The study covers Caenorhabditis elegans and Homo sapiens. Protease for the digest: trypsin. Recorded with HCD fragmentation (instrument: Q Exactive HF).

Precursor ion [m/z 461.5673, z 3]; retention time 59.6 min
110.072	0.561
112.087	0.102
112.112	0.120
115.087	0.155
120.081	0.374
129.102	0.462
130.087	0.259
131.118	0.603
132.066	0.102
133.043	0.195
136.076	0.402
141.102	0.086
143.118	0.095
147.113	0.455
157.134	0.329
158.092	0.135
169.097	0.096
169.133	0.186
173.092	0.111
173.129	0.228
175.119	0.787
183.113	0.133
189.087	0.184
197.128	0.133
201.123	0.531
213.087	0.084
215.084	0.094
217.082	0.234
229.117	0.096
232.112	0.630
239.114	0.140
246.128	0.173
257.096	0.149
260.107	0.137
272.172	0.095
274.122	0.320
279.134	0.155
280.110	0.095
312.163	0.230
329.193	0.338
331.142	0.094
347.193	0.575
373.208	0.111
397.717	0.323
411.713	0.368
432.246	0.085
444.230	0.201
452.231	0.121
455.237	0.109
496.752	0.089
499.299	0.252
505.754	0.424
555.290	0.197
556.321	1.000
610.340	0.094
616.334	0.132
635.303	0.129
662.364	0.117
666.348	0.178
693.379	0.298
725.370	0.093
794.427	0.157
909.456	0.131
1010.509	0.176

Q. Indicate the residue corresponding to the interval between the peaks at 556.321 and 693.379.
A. A residue mass of 137.059, that of histidine (H), matches the observed gap of 137.058.

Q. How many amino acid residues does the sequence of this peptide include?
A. Peptide length = 13 residues.

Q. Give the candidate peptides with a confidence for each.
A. LC(cam)VTDTHGGLPGR
Estimated probability: 0.99

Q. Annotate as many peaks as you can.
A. 556.321 = y6; 175.119 = y1; 232.112 = int. C(cam)V-28; 347.193 = y7^2; 110.072 = imm. H; 201.123 = int. VT; 505.754 = y10^2; 329.193 = y3; 397.717 = y8^2; 274.122 = b2; 693.379 = y7; 499.299 = y5; 217.082 = int. TD; 312.163 = y3-17; 173.129 = int. VT-28; 555.290 = y11^2; 133.043 = imm. C(cam); 189.087 = int. TD-28; 1010.509 = y10; 246.128 = a2; 794.427 = y8; 239.114 = int. TH; 260.107 = int. C(cam)V; 158.092 = y1-17; 183.113 = int. VT-18; 909.456 = y9; 635.303 = y12^2; 112.087 = imm. R-17; 496.752 = y10-18^2

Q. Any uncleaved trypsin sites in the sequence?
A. It has none.

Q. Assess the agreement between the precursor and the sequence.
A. Calculated m/z: 461.5664; error: +2.0 ppm.

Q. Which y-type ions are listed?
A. y1, y3, y5, y6, y7, y8, y9, y10, y11 and y12.

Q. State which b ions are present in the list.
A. b2.